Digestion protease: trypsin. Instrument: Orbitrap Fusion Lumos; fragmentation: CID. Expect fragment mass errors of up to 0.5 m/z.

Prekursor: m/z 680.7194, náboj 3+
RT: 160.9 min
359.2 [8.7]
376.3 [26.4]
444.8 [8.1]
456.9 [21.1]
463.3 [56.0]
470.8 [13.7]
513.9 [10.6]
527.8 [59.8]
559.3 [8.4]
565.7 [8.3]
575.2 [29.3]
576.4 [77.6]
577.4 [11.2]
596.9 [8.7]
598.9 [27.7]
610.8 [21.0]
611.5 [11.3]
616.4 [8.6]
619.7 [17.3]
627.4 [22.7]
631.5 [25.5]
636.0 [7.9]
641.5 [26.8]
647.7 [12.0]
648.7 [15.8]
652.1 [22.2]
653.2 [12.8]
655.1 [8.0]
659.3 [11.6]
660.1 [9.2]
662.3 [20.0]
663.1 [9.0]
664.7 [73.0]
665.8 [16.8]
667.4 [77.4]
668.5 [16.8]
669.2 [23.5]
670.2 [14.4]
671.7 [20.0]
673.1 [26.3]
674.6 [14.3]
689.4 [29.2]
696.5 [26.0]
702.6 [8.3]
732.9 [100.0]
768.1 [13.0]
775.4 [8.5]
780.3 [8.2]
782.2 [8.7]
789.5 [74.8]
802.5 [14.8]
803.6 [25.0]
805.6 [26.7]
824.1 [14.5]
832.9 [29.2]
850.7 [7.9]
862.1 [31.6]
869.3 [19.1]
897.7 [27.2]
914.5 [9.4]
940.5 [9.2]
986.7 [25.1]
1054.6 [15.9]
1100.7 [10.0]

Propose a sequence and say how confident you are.
1) [+229.1629]-EAEHPFNPSILLSK[+229.1629] - 99%

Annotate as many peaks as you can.
mz,ion
359.2,b1+
376.3,y1+
463.3,y2+
470.8,b6++
527.8,b7++
559.3,b3+
576.4,y3+
577.4,y3+ M+1
667.4,b10-H2O++
673.1,y10++
689.4,y4+
696.5,b4+
732.9,b11++
775.4,b5-H2O+
789.5,b12++
802.5,y5+
824.1,b13-H2O++
832.9,b13++
940.5,b6+
986.7,y7+
1054.6,b7+
1100.7,y8+

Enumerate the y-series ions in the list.
y1, y2, y3, y4, y5, y7, y8 and y10.